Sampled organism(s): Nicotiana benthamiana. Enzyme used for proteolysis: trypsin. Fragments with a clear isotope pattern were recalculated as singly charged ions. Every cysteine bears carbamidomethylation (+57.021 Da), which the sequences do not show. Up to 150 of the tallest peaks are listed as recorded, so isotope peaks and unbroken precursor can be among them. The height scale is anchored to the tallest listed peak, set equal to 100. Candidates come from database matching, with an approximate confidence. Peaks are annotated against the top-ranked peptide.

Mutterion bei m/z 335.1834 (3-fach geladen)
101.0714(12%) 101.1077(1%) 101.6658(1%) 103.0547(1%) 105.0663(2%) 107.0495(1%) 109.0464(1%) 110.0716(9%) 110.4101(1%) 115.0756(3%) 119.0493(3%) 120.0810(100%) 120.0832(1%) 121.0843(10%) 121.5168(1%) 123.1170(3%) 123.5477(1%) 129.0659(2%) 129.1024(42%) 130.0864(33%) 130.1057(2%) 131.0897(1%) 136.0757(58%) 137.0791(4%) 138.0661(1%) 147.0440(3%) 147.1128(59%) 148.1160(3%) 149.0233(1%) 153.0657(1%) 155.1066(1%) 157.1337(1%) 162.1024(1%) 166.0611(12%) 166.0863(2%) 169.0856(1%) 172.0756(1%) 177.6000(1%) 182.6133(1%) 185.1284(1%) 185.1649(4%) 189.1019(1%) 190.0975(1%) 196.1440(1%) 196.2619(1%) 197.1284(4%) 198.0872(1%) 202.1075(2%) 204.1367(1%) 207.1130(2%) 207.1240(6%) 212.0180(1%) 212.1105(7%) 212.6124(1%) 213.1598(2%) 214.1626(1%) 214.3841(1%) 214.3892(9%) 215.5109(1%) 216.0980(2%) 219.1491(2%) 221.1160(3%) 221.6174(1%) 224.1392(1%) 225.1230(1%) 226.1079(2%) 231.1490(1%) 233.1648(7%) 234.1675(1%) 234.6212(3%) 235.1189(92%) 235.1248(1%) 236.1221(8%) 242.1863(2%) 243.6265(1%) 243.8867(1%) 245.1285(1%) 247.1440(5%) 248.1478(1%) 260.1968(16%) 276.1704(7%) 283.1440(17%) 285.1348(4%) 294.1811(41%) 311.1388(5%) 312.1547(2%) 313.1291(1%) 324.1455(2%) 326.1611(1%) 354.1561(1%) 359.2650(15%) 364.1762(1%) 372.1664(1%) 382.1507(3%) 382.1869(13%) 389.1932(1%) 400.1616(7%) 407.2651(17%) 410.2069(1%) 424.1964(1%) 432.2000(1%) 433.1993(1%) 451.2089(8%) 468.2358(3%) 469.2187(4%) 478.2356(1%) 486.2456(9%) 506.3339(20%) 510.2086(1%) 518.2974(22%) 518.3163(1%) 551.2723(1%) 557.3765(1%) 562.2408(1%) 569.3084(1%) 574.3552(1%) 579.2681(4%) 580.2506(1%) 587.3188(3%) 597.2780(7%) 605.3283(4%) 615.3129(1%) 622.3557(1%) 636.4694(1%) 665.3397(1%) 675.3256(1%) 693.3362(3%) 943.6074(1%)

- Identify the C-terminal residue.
  It is lysine (K).

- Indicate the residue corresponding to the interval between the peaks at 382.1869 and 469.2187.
  The interval measures 87.0318 and matches serine (S), residue mass 87.0320.

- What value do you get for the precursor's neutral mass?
  Neutral mass: 1002.528 Da; formula: (m/z − 1.00728) × 3.

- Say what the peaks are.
  101.0714: imm. Q
101.1077: imm. K
110.0716: imm. H
120.0810: imm. F
121.0843: imm. F iso1
129.1024: y1-H2O+
130.0864: y1-NH3+
130.1057: y1-H2O+ iso1
131.0897: y1-NH3+ iso1
147.1128: y1+
148.1160: y1+ iso1
198.0872: SQ-H2O internal
204.1367: y3++
207.1240: a2+
216.0980: SQ internal
226.1079: b4-H2O++
235.1189: b2+
236.1221: b2+ iso1
276.1704: y2-H2O+
285.1348: HF internal
294.1811: y2+
354.1561: HFS-H2O internal
364.1762: b3-H2O+
372.1664: HFS internal
382.1869: b3+
407.2651: y3+
451.2089: b4-H2O+
469.2187: b4+
518.2974: y4-NH3+
579.2681: b5-H2O+
580.2506: b5-NH3+
597.2780: b5+
605.3283: y5-NH3+
622.3557: y5+
693.3362: b6-NH3+

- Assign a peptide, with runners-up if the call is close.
  #1 PHFSQLFK - 0.99

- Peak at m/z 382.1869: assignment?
  What appears at m/z 382.1869 is b3+, namely the first 3 residues (PHF), charge 1+.